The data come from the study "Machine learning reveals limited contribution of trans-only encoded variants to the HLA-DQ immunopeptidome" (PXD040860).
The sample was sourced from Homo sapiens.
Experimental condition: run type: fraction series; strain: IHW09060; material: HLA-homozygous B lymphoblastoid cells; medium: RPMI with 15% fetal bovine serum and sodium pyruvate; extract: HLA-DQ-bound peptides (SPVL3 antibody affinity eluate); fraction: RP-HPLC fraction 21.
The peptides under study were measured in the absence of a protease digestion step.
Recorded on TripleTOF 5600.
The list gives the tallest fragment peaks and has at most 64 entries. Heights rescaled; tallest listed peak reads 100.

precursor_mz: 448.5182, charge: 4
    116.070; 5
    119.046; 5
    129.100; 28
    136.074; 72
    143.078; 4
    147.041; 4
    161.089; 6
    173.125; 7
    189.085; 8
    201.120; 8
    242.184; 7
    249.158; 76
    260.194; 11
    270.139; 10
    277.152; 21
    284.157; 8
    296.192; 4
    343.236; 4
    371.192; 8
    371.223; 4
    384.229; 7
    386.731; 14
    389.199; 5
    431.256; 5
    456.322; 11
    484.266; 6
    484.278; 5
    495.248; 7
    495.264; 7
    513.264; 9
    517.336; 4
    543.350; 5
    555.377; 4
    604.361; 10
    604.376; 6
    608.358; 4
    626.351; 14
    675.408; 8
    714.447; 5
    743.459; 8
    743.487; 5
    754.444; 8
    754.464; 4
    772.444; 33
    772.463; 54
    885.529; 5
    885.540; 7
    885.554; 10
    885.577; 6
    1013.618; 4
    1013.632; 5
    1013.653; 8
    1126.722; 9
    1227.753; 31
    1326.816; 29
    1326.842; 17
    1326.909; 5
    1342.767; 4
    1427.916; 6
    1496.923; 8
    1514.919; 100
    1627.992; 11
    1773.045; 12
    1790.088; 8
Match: YLSTVTIKIPASKELK, probability 99%
Modified residues: none; Molecular formula: C83H143N19O24; Explained intensity: 72%; Cleavages seen: 13 of 15; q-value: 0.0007; Source protein: Complement C3 (C3, Q2UVX4); Protein positions: 82-97; Taxon: Bos taurus; Measured neutral mass: 1790.044 Da; Stretches of unproven order: K13-E14, L15-K16
Ion assignments:
- 1514.919: y14
- 249.158: a2
- 136.074: immonium Y
- 772.463: y7
- 1227.753: y11
- 129.100: y1-H2O
- 277.152: b2
- 1326.842: y12
- 386.731: y7++
- 626.351: internal PASKEL
- 260.194: y2
- 1627.992: y15
- 456.322: internal TIKI
- 604.361: y5
- 513.264: internal PASKE
- 1126.722: y10
- 675.408: y6
- 201.120: internal LS
- 1496.923: y14-H2O
- 754.444: y7-H2O
- 189.085: internal ST
- 242.184: y2-H2O
- 173.125: internal LS-CO
- 384.229: internal PASK
- 885.540: y8
- 161.089: internal ST-CO
- 1427.916: y13
- 714.447: y13++
- 543.350: y15+++
- 389.199: internal STVT
- 1013.632: y9
- 343.236: internal TIK
- 517.336: y4
- 371.223: y3-H2O